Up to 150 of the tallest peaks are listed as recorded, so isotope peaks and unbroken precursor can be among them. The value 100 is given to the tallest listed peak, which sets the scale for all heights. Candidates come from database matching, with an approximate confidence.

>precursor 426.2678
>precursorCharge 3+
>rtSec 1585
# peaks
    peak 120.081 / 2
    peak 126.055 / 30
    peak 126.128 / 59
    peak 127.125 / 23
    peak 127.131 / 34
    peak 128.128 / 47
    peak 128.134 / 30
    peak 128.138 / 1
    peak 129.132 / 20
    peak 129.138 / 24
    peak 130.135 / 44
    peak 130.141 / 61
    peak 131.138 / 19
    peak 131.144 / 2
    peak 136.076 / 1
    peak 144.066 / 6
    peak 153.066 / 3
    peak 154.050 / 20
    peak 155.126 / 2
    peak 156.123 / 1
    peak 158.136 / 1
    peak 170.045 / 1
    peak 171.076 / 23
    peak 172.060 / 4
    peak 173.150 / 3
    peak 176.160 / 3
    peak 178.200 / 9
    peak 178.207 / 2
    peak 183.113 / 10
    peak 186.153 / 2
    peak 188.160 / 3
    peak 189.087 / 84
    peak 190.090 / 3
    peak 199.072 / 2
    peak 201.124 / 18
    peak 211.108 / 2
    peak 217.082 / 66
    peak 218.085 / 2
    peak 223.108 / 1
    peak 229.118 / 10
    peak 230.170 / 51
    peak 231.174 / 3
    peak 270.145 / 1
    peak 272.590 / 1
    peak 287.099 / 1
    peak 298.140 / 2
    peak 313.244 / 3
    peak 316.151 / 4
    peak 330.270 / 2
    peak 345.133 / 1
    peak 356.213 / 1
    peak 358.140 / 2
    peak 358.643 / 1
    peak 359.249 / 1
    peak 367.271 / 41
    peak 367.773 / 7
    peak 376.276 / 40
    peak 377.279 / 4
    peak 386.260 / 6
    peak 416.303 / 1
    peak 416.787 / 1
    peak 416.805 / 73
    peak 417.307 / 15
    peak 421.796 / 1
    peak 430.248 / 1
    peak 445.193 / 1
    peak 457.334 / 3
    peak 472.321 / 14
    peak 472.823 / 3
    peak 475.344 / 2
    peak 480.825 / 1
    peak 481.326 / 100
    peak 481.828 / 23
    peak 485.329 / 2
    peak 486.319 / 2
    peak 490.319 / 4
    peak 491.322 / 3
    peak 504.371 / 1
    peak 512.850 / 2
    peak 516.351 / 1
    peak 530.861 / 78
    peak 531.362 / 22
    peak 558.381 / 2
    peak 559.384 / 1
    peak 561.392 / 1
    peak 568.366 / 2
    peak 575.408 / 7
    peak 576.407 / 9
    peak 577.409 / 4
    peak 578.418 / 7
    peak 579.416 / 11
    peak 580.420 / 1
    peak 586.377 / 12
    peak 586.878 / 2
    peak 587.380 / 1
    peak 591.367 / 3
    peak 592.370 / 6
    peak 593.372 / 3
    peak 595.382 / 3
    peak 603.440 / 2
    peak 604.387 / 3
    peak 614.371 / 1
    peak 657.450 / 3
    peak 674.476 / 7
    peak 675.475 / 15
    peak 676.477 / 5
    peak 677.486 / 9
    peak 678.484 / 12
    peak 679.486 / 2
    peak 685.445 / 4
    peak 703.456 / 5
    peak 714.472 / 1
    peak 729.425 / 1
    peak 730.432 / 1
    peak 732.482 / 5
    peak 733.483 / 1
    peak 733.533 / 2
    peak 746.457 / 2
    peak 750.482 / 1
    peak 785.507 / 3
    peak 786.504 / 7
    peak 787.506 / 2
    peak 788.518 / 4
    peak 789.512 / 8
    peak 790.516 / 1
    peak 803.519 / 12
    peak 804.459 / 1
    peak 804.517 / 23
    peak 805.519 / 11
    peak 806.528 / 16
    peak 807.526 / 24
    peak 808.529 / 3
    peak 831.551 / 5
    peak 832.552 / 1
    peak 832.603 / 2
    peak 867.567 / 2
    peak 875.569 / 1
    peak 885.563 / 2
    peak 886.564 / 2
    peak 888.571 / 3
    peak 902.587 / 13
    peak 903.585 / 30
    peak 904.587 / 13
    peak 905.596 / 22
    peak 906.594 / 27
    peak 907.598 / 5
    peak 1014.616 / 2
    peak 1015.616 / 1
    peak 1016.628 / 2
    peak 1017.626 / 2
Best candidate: SEVEVK(tmt)K(tmt)
Probability correct: 0.99
Formula: C51[13C]8H103N11[15N]2O17; Calculated mass: 1275.7804 Da; Precursor mass error: +0.9 ppm; Backbone bonds with an ion: 6 of 6; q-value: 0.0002; Observed mass: 1275.782 Da; Residues the ladder does not order: none
Labelled peaks:
ion	m/z
reporter	126.128
reporter	127.125
reporter	127.131
reporter	128.128
reporter	128.134
reporter	128.138
reporter	129.132
reporter	129.138
reporter	130.135
reporter	130.141
reporter	131.138
reporter	131.144
a(2)	189.087
a(2) M+1	190.090
b(2)-H2O	199.072
internal EV-CO	201.124
internal EV-H2O	211.108
b(2)	217.082
b(2) M+1	218.085
internal EV	229.118
tag ion	230.170
tag ion M+1	231.174
b(3)-H2O	298.140
b(3)	316.151
y(1)-NH3	359.249
y(2) 2+	367.271
y(2) 2+ M+1	367.773
y(1)	376.276
y(1) M+1	377.279
y(3) 2+	416.805
y(3) 2+ M+1	417.307
b(4)	445.193
internal VK(tmt)	457.334
y(4)-H2O 2+	472.321
y(4)-H2O 2+ M+1	472.823
y(4) 2+	481.326
y(4) 2+ M+1	481.828
y(5) 2+	530.861
y(5) 2+ M+1	531.362
y(6)-H2O 2+	586.377
y(6)-H2O 2+ M+1	586.878
y(6)-H2O 2+ M+2	587.380
y(6) 2+	595.382
internal VEVK(tmt)	685.445
y(2)	733.533
y(3)	832.603

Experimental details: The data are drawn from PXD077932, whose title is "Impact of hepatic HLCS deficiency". Sample organism: Mus musculus. Sample conditions: run type: fraction series; material: liver; genotype: Hlcs floxed; time: 24 h fasted; tmt mix: eGFP-injected control and iCre-injected Hlcs liver knockout; fraction: 19. Peptides were generated by digestion with trypsin. Spectra from Orbitrap Fusion Lumos, fragmentation method HCD.